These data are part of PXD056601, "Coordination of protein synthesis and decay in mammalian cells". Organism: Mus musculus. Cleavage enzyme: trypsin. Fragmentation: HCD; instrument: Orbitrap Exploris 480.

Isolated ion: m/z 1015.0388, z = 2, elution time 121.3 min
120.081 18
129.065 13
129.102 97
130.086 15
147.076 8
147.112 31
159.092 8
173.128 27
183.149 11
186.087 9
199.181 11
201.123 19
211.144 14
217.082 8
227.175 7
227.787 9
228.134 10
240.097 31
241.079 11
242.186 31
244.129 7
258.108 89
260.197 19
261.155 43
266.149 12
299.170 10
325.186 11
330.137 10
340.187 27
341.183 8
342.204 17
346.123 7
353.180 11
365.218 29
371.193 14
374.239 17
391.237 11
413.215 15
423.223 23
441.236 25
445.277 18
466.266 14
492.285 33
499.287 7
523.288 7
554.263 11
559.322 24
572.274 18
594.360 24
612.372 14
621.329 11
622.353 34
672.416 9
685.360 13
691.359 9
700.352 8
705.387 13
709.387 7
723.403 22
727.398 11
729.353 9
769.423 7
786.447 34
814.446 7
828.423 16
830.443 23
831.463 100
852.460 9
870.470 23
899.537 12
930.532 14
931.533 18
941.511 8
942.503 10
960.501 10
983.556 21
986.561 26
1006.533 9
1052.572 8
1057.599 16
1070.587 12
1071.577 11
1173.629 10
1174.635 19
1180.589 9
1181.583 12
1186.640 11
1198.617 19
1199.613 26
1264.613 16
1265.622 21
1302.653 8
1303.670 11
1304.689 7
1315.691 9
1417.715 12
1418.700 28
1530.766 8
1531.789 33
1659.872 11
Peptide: EQIKLDEGWVPLETMIK
Conf.: 99%
Elemental formula: C92H149N21O28S
Monoisotopic mass: 2028.0602 Da
Precursor error: +1.4 ppm
Matched intensity: 43%
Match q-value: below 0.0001
Organism: Mus musculus
Residues the ladder does not order: E1-Q2, G8-W9, P11-L12
Peak identities: y(7) = 831.463 | y(1)-H2O = 129.102 | b(2) = 258.108 | y(4) = 492.285 | y(2)-H2O = 242.186 | b(2)-H2O = 240.097 | y(1) = 147.112 | int. PLE = 340.187 | b(10) isotope = 1199.613 | int. PLET = 441.236 | b(5)-H2O = 594.360 | y(2) = 260.197 | b(10) = 1198.617 | int. PLETM = 572.274 | y(1)-NH3 = 130.086 | b(3) = 371.193 | b(5) = 612.372 | y(8) = 930.532 | int. PLETMI = 685.360 | b(10)-NH3 = 1181.583 | b(2)-NH3 = 241.079 | y(5) = 621.329 | b(3)-H2O = 353.180 | b(6) = 727.398 | y(3) = 391.237 | y(10) = 1173.629 | b(10)-H2O = 1180.589 | y(16)-H2O^2 = 941.511 | y(12)-H2O^2 = 700.352 | Imm-W = 159.092 | b(4) = 499.287 | b(6)-H2O = 709.387
Likely also present: TVPPAVTGVTFLSGGQSEEEASINLNAINK [z=3] - b(2) = 201.123 | y(2) = 261.155 | y(3) = 374.239 | y(4) = 445.277 | b(5) = 466.266 | y(5) = 559.322 | b(8) = 723.403 | y(7) = 786.447 | y(9) = 986.561 | y(10) = 1057.599 | b(11) = 1070.587 | y(11) = 1186.640 | y(12) = 1315.691